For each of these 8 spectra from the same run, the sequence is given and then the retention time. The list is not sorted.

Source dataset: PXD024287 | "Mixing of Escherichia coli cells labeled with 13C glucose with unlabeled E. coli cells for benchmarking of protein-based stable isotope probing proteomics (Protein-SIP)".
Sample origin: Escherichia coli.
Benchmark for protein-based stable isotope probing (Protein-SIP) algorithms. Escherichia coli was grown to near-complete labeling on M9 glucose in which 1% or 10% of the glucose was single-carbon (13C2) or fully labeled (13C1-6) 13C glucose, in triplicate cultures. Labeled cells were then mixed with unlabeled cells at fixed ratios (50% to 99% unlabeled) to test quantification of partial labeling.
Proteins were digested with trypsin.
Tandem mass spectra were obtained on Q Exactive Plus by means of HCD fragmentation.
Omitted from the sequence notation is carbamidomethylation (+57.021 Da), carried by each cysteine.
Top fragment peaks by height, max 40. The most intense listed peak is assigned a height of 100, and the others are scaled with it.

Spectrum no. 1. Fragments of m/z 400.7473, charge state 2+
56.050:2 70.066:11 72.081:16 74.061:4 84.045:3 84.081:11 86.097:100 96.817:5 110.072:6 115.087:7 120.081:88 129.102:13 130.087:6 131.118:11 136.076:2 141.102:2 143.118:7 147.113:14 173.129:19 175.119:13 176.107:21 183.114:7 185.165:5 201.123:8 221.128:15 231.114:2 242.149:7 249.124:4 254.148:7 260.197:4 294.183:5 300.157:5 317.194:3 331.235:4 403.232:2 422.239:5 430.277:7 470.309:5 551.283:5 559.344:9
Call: LQVEAIK
How sure: 0.90
Assigned peaks:
56.050 2 unknown
70.066 11 unknown
72.081 16 Imm-V
74.061 4 unknown
84.045 3 Imm-E-H2O
84.081 11 Imm-K-NH3
86.097 100 Imm-L/I
96.817 5 unknown
110.072 6 unknown
115.087 7 unknown
120.081 88 unknown
129.102 13 y1-H2O+
130.087 6 y1-NH3+
131.118 11 unknown
136.076 2 unknown
141.102 2 unknown
143.118 7 unknown
147.113 14 y1+
173.129 19 unknown
175.119 13 unknown
176.107 21 unknown
183.114 7 unknown
185.165 5 unknown
201.123 8 unknown
221.128 15 unknown
231.114 2 unknown
242.149 7 b2+
249.124 4 unknown
254.148 7 unknown
260.197 4 y2+
294.183 5 unknown
300.157 5 int(VEA)
317.194 3 unknown
331.235 4 y3+
403.232 2 unknown
422.239 5 unknown
430.277 7 unknown
470.309 5 unknown
551.283 5 unknown
559.344 9 y5+
tR = 49.7 min

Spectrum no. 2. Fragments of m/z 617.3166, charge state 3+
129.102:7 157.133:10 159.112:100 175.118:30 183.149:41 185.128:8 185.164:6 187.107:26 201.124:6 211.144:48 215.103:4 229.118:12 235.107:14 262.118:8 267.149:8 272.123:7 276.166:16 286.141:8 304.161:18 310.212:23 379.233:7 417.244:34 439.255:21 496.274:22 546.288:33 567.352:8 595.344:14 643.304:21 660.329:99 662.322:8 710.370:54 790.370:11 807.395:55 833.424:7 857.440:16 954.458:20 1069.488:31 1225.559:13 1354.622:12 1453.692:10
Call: SVPLVEGVDFFNELER
How sure: 0.99
Assigned peaks:
129.102 7 unknown
157.133 10 unknown
159.112 100 a2+
175.118 30 y1+
183.149 41 int(PL-CO)
185.128 8 unknown
185.164 6 unknown
187.107 26 b2+
201.124 6 int(VE-CO)
211.144 48 int(PL)
215.103 4 int(VD)
229.118 12 int(VE)
235.107 14 unknown
262.118 8 int(FN)
267.149 8 unknown
272.123 7 int(GVD)
276.166 16 unknown
286.141 8 int(VEG)
304.161 18 y2+
310.212 23 int(VPL)
379.233 7 b4-H2O+
417.244 34 y3+
439.255 21 int(PLVE)
496.274 22 int(PLVEG)
546.288 33 y4+
567.352 8 unknown
595.344 14 int(PLVEGV)
643.304 21 y5-NH3+
660.329 99 y5+
662.322 8 unknown
710.370 54 unknown
790.370 11 y6-NH3+
807.395 55 y6+
833.424 7 unknown
857.440 16 unknown
954.458 20 y7+
1069.488 31 y8+
1225.559 13 unknown
1354.622 12 y11+
1453.692 10 y12+
tR = 113.2 min

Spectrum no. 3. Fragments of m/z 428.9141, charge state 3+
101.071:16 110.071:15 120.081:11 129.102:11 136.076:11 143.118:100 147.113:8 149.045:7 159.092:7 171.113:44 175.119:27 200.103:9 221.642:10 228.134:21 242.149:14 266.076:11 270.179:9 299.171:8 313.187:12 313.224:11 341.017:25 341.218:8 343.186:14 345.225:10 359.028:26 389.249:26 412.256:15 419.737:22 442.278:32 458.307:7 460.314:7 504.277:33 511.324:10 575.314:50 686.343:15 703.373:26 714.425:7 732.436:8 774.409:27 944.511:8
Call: AVVAGLAQADTLR
How sure: 0.99
Assigned peaks:
101.071 16 Imm-Q
110.071 15 unknown
120.081 11 unknown
129.102 11 unknown
136.076 11 unknown
143.118 100 a2+
147.113 8 unknown
149.045 7 unknown
159.092 7 unknown
171.113 44 b2+
175.119 27 y1+
200.103 9 int(AQ)
221.642 10 unknown
228.134 21 int(VAG)
242.149 14 int(AGL)
266.076 11 unknown
270.179 9 b3+
299.171 8 unknown
313.187 12 int(LAQ)
313.224 11 a4+
341.017 25 unknown
341.218 8 b4+
343.186 14 y6-H2O++
345.225 10 unknown
359.028 26 unknown
389.249 26 y3+
412.256 15 unknown
419.737 22 unknown
442.278 32 unknown
458.307 7 unknown
460.314 7 unknown
504.277 33 y4+
511.324 10 b6+
575.314 50 y5+
686.343 15 y6-NH3+
703.373 26 y6+
714.425 7 unknown
732.436 8 unknown
774.409 27 y7+
944.511 8 y9+
tR = 66.6 min

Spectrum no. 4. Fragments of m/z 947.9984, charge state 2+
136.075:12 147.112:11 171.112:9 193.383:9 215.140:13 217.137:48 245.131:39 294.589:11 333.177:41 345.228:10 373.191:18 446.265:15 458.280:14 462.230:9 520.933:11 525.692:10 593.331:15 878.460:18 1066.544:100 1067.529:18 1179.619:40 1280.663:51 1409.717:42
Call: MIAGLETITSGDLFIGEK
How sure: 0.99
Assigned peaks:
136.075 12 unknown
147.112 11 y1+
171.112 9 int(GL)
193.383 9 unknown
215.140 13 int(TI)
217.137 48 a2+
245.131 39 b2+
294.589 11 unknown
333.177 41 y3+
345.228 10 unknown
373.191 18 b4+
446.265 15 y4+
458.280 14 unknown
462.230 9 unknown
520.933 11 unknown
525.692 10 unknown
593.331 15 y5+
878.460 18 y8+
1066.544 100 y10+
1067.529 18 unknown
1179.619 40 y11+
1280.663 51 y12+
1409.717 42 y13+
tR = 106.8 min

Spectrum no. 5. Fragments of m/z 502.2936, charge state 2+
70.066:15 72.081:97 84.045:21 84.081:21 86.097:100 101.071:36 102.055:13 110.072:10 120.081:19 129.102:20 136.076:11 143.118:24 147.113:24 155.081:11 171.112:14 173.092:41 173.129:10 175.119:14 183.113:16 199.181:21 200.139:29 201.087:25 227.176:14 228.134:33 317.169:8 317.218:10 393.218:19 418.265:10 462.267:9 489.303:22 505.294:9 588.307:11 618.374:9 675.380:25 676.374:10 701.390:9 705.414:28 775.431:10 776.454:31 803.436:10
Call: GAVASLTSVAK
How sure: 0.98
Assigned peaks:
70.066 15 unknown
72.081 97 Imm-V
84.045 21 unknown
84.081 21 Imm-K-NH3
86.097 100 Imm-L/I
101.071 36 a2+
102.055 13 unknown
110.072 10 unknown
120.081 19 unknown
129.102 20 y1-H2O+
136.076 11 unknown
143.118 24 int(AV-CO)
147.113 24 y1+
155.081 11 unknown
171.112 14 int(AV)
173.092 41 unknown
173.129 10 unknown
175.119 14 unknown
183.113 16 unknown
199.181 21 unknown
200.139 29 a3+
201.087 25 unknown
227.176 14 unknown
228.134 33 b3+
317.169 8 unknown
317.218 10 y3+
393.218 19 unknown
418.265 10 unknown
462.267 9 unknown
489.303 22 unknown
505.294 9 y5+
588.307 11 unknown
618.374 9 unknown
675.380 25 unknown
676.374 10 unknown
701.390 9 unknown
705.414 28 y7+
775.431 10 unknown
776.454 31 y8+
803.436 10 unknown
Further peaks fit a co-eluting peptide: AEQWATGLK, 2+, precursor 502.26. Ions: 201.09 -> b2+ | 418.27 -> y4+ | 489.30 -> y5+ | 675.38 -> y6+ | 803.44 -> y7+
tR = 56.5 min

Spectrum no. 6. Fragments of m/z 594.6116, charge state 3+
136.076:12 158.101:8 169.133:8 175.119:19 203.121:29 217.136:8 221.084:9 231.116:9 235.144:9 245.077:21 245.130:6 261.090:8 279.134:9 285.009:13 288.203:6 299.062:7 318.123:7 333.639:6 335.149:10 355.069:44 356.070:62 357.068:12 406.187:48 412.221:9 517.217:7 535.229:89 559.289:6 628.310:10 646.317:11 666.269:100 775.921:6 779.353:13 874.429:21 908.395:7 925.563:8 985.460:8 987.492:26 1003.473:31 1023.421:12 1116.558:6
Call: FPVSQSIDELMEACR
How sure: 0.99
Assigned peaks:
136.076 12 unknown
158.101 8 unknown
169.133 8 unknown
175.119 19 y1+
203.121 29 unknown
217.136 8 a2+
221.084 9 unknown
231.116 9 unknown
235.144 9 unknown
245.077 21 int(DE)
245.130 6 b2+
261.090 8 int(ME)
279.134 9 unknown
285.009 13 unknown
288.203 6 unknown
299.062 7 unknown
318.123 7 y2-NH3+
333.639 6 y5++
335.149 10 y2+
355.069 44 unknown
356.070 62 unknown
357.068 12 unknown
406.187 48 y3+
412.221 9 int(PVSQ)
517.217 7 y4-H2O+
535.229 89 y4+
559.289 6 b5+
628.310 10 b6-H2O+
646.317 11 b6+
666.269 100 y5+
775.921 6 unknown
779.353 13 y6+
874.429 21 b8+
908.395 7 y7+
925.563 8 unknown
985.460 8 b9-H2O+
987.492 26 unknown
1003.473 31 b9+
1023.421 12 y8+
1116.558 6 b10+
tR = 95.1 min

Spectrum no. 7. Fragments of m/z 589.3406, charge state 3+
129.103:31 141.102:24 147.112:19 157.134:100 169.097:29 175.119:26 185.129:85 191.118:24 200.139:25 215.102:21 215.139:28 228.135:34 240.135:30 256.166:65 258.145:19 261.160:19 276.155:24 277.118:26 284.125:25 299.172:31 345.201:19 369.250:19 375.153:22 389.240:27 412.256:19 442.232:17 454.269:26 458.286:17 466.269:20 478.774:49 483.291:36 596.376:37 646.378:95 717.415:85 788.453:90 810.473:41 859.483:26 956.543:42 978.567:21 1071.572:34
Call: ALAINLVDPAAAGTVIEK
How sure: 0.99
Assigned peaks:
129.103 31 y1-H2O+
141.102 24 int(PA-CO)
147.112 19 y1+
157.134 100 a2+
169.097 29 int(PA)
175.119 26 unknown
185.129 85 b2+
191.118 24 unknown
200.139 25 int(IN-CO)
215.102 21 int(VD)
215.139 28 unknown
228.135 34 int(IN)
240.135 30 int(PAA)
256.166 65 b3+
258.145 19 y2-H2O+
261.160 19 unknown
276.155 24 y2+
277.118 26 unknown
284.125 25 int(DPA)
299.172 31 int(AIN)
345.201 19 unknown
369.250 19 b4+
375.153 22 unknown
389.240 27 y3+
412.256 19 int(LAIN)
442.232 17 int(NLVD)
454.269 26 unknown
458.286 17 unknown
466.269 20 b5-NH3+
478.774 49 y10++
483.291 36 b5+
596.376 37 b6+
646.378 95 y6+
717.415 85 y7+
788.453 90 y8+
810.473 41 b8+
859.483 26 y9+
956.543 42 y10+
978.567 21 b10+
1071.572 34 y11+
tR = 94.8 min

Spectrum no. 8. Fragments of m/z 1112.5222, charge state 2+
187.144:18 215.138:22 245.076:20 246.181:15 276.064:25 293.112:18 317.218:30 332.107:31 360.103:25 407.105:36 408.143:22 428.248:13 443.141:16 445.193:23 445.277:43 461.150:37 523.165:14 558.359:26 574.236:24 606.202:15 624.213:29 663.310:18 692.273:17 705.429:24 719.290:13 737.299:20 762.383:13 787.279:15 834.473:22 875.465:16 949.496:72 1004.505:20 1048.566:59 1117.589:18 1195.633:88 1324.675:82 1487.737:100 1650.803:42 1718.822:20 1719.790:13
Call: ITDDEYYEFVDEFIQAVK
How sure: 0.99
Assigned peaks:
187.144 18 a2+
215.138 22 b2+
245.076 20 int(DE)
246.181 15 y2+
276.064 25 unknown
293.112 18 int(EY)
317.218 30 y3+
332.107 31 int(TDD)
360.103 25 int(DDE)
407.105 36 unknown
408.143 22 unknown
428.248 13 y4-NH3+
443.141 16 unknown
445.193 23 b4+
445.277 43 y4+
461.150 37 int(TDDE)
523.165 14 int(DDEY)
558.359 26 y5+
574.236 24 b5+
606.202 15 unknown
624.213 29 unknown
663.310 18 unknown
692.273 17 unknown
705.429 24 y6+
719.290 13 b6-H2O+
737.299 20 b6+
762.383 13 unknown
787.279 15 unknown
834.473 22 y7+
875.465 16 unknown
949.496 72 y8+
1004.505 20 unknown
1048.566 59 y9+
1117.589 18 unknown
1195.633 88 y10+
1324.675 82 y11+
1487.737 100 y12+
1650.803 42 y13+
1718.822 20 unknown
1719.790 13 unknown
Further peaks fit a co-eluting peptide: CDMVDDEELLELVEMEVR, 2+, precursor 1112.50. Ions: 276.06 -> b2+ | 407.11 -> b3+ | 663.31 -> y5+ | 762.38 -> y6+ | 875.47 -> y7+ | 1004.51 -> y8+ | 1117.59 -> y9+ | 1718.82 -> y14+
tR = 120.7 min